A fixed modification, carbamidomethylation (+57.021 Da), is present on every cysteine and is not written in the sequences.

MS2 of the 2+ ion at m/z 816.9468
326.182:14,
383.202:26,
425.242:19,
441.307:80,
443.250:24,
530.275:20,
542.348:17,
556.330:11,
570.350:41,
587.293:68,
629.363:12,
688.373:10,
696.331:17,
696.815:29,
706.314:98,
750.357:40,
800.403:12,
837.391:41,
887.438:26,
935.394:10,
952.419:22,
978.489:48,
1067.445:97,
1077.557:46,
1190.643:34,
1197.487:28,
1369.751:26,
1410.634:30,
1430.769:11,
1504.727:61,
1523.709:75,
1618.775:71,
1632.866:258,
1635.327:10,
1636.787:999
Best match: EK[hydroxyisobutyryl]VIVDFSSPNIAK
Chance of being right: 0.40
Interpreted peaks:
425.242: b3-H2O
443.250: b3
530.275: y10-H2O++
556.330: b4
629.363: y6
978.489: y9
1077.557: y10
1190.643: y11

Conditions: The sample derives from Mus musculus. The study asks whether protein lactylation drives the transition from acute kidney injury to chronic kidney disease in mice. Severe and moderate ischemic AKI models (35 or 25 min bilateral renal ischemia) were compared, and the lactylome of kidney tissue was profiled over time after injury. The sample: material: kidney. Cleavage enzyme: trypsin. The mass spectrometer used for acquisition was timsTOF Pro. Peaks come from MaxQuant's processed lists, in which most multiply charged fragments are given as 1+.